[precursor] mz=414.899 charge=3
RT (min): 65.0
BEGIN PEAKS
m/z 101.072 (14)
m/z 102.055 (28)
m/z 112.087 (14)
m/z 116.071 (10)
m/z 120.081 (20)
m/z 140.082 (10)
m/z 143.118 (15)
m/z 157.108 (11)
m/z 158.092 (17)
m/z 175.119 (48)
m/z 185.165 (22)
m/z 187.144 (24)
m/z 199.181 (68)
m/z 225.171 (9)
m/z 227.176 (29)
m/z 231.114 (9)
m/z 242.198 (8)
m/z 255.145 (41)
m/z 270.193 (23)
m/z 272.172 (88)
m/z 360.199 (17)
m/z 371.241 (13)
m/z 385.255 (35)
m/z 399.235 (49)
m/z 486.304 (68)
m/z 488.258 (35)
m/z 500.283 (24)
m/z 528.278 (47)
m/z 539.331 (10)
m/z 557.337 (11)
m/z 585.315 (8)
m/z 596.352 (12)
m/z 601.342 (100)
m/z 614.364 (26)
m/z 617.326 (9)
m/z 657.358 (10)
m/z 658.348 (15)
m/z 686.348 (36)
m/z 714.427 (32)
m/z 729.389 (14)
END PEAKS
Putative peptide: RLEETGATLPR
P(correct): 99%
Modifications: none | Elemental formula: C52H91N17O18 | Explained intensity: 56% | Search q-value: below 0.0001 | Protein match: Phosphoenolpyruvate carboxykinase [GTP] (pckG, Q7WJQ9) | Protein positions: 496-506 | Neutral mass: 1241.675 Da
Peak assignments: [(102.055, "E immonium"), (112.087, "R-NH3 immonium"), (157.108, "y1-H2O+"), (158.092, "y1-NH3+"), (175.119, "y1+"), (242.198, "a2+"), (255.145, "y2-NH3+"), (270.193, "b2+"), (272.172, "y2+"), (371.241, "a3+"), (385.255, "y3+"), (399.235, "b3+"), (486.304, "y4+"), (500.283, "a4+"), (528.278, "b4+"), (539.331, "y5-H2O+"), (557.337, "y5+"), (596.352, "y6-H2O+"), (614.364, "y6+"), (686.348, "b6+")]
Probable second peptide in the scan: ILLQNAR, 2+, precursor 414.26. Ions: b2+ 227.176, y3+ 360.199, y4+ 488.258, y5+ 601.342, y6+ 714.427

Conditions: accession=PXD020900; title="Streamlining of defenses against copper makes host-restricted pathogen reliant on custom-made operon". The material is from Bordetella bronchiseptica. The sample: material: cells; medium: Stainer-Scholte medium. Peptides were produced with trypsin as the protease. The data come from Q Exactive.